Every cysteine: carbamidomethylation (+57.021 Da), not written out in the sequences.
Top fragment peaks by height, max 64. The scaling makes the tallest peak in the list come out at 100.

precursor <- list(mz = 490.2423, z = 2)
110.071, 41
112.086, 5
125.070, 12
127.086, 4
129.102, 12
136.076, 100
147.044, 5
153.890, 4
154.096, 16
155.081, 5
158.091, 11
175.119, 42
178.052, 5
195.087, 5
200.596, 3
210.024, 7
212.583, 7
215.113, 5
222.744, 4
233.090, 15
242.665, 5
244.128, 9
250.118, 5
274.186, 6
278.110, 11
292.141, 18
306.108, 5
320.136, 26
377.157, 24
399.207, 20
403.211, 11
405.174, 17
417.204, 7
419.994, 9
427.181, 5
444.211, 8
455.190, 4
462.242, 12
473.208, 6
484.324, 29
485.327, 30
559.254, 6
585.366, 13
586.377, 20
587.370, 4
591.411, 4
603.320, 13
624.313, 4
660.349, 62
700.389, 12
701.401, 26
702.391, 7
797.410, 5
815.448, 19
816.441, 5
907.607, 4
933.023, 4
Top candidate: (-17.03)-QAHGISPMR
Assignment confidence: secure, 99%
Alternative assignments: none found
Modified residues: cyclisation to pyroglutamate on the N-terminus
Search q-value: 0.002
Measured neutral mass: 978.470 Da
Annotation:
- y6, 660.349
- y1, 175.119
- H immonium, 110.071
- b3, 320.136
- b4, 377.157
- y7²⁺, 399.207
- a3, 292.141
- y5, 603.320
- y1-NH3, 158.091
- y3, 403.211
- b5-NH3, 473.208
- b6-H2O, 559.254
- a2, 155.081
- y7, 797.410
- R-NH3 immonium, 112.086

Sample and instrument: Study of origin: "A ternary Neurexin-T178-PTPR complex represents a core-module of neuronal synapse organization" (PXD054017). Species in the dataset: Mus musculus and Rattus norvegicus. Experimental condition: genotype: T178B knockdown (shRNA); treatment: affinity purification with anti-PTPRS; method: Q Exactive HF-X, HCD top25. Proteins were cut into peptides with trypsin.